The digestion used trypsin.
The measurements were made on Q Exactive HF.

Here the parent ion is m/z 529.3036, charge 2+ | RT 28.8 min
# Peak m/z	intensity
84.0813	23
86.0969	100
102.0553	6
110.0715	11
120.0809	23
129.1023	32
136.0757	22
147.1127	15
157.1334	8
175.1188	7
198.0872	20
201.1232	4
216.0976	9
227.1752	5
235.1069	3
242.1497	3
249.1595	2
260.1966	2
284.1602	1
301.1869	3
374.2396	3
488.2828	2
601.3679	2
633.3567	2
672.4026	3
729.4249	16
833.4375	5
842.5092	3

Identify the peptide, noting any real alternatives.
GSALGALNGVAK [confident]

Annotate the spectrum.
imm(K-NH3) (84.0813); imm(L/I) (86.0969); y1-H2O (129.1023); y1 (147.1127); b3-H2O (198.0872); y2-NH3 (201.1232); b3 (216.0976); int. ALG (242.1497); y6^2 (301.1869); y4 (374.2396); y5 (488.2828); y6 (601.3679); y7 (672.4026); y8 (729.4249); y9 (842.5092)

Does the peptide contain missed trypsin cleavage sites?
No, none.

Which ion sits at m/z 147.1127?
That peak, m/z 147.1127, is y1: the last residue (K), charge 1+.

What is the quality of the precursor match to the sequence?
Computed m/z 529.3037, giving -0.1 ppm error.